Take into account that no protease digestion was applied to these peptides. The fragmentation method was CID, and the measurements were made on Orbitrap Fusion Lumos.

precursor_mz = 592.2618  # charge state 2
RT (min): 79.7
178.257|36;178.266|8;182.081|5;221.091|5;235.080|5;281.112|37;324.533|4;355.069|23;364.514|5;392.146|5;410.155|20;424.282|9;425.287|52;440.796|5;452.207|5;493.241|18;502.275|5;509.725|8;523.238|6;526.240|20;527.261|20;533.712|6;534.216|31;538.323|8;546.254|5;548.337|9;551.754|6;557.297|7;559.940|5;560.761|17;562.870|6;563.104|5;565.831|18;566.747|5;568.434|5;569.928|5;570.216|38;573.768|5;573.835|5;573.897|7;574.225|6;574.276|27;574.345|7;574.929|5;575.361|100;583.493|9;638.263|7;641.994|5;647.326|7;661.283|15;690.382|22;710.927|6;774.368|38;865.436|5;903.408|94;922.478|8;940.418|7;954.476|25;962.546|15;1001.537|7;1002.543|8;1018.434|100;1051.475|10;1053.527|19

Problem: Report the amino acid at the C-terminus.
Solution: Phenylalanine [F].

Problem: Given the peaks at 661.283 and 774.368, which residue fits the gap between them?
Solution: A residue mass of 113.084, that of leucine or isoleucine (L/I), matches the observed gap of 113.085.

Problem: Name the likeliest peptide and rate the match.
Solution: FPTEADLEDF (0.99)

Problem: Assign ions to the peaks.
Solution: 281.112 y(2), 392.146 y(3)-H2O, 410.155 y(3), 523.238 y(4), 546.254 b(5), 638.263 y(5), 661.283 b(6), 774.368 b(7), 903.408 b(8), 1018.434 b(9)

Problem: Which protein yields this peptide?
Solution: Amyloid beta precursor like protein 2 (APLP2, Q06481), residues 240 to 249.

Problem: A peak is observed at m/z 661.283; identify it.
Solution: m/z 661.283 is due to b(6), that is, the first 6 residues (FPTEAD), charge 1+.

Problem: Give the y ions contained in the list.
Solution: y2, y3, y4 and y5.